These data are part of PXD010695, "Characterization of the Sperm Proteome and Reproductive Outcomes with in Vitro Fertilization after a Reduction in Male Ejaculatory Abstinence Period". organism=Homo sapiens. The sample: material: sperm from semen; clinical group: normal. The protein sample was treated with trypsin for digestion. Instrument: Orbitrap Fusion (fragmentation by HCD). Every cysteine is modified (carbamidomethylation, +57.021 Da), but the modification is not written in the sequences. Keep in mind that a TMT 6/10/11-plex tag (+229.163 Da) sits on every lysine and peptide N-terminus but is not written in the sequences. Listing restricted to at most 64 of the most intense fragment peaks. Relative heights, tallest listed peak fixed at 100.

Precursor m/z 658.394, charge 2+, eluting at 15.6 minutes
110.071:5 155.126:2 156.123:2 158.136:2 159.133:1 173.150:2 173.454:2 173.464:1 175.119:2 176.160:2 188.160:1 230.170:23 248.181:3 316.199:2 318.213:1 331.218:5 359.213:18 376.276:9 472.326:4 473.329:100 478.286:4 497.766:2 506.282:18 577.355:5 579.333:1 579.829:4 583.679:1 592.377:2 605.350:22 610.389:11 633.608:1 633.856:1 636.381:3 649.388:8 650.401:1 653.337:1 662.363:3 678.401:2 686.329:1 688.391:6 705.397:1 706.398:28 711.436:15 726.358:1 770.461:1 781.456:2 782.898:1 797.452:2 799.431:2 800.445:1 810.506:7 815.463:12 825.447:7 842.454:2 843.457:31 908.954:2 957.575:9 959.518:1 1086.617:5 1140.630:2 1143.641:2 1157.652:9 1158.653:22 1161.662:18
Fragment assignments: 110.071 [imm. H] | 230.170 [intact tag] | 331.218 [a1] | 359.213 [b1] | 376.276 [y1] | 473.329 [y2] | 478.286 [a2] | 506.282 [b2] | 577.355 [a3] | 592.377 [y3-H2O] | 605.350 [b3] | 610.389 [y3] | 649.388 [p-H2O^2] | 678.401 [a4] | 688.391 [b4-H2O] | 706.398 [b4] | 711.436 [y4] | 810.506 [y5] | 815.463 [a5] | 825.447 [b5-H2O] | 843.457 [b5] | 957.575 [y6]
Proposed sequence: EFVTHPK
How sure: firm
Calculated monoisotopic mass: 1314.7702 Da | Explained intensity: 74% | Cleavages seen: 6 of 6 | Source protein: Cytosol aminopeptidase (LAP3, P28838) | Residues the ladder does not order: none